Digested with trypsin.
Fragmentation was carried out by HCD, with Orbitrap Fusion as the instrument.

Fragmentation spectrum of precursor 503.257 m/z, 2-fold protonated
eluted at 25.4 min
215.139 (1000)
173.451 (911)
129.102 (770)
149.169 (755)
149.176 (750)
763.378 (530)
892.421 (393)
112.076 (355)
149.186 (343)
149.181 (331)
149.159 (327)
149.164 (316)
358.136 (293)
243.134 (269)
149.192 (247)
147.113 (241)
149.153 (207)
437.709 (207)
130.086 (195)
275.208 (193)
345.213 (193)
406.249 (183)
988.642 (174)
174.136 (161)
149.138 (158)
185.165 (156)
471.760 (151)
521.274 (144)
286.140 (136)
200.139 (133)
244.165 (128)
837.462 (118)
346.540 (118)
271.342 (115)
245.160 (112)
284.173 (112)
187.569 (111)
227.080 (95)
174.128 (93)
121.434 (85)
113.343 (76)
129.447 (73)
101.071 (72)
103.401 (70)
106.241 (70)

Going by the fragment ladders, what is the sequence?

The neutral mass of the precursor (m/z 503.257, 2+) is 1004.499 Da.

Here is the y series, read from the C-terminus and starting from water plus a proton (19.018):
y1 147.113: +128.095 = K
y2 275.208: +128.095 = K
y3 406.249: +131.041 = M
y4 521.274: +115.025 = D
y6 763.378: +242.104 = maybe N + Q; order not shown
y7 892.421: +129.043 = E
Between the last y ion and the whole peptide (MH+): 113.09 = L/I

That gives LE[242.104]DMKK; these steps do not settle the rest. Mass does not tell L from I, so L stands for either.

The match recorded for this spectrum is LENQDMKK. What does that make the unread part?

242.104 Da is NQ, whose residues add up to 242.102.
Its calculated mass is 1004.496 Da, and the precursor gives 1004.499.

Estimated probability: 99%
What each peak is: 101.07 Q immonium; 129.10 y(1)-H2O; 130.09 y(1)-NH3; 147.11 y(1); 215.14 a(2); 243.13 b(2); 275.21 y(2); 358.14 internal-NQD; 406.25 y(3); 437.71 y(7)-H2O²⁺; 521.27 y(4); 763.38 y(6); 892.42 y(7)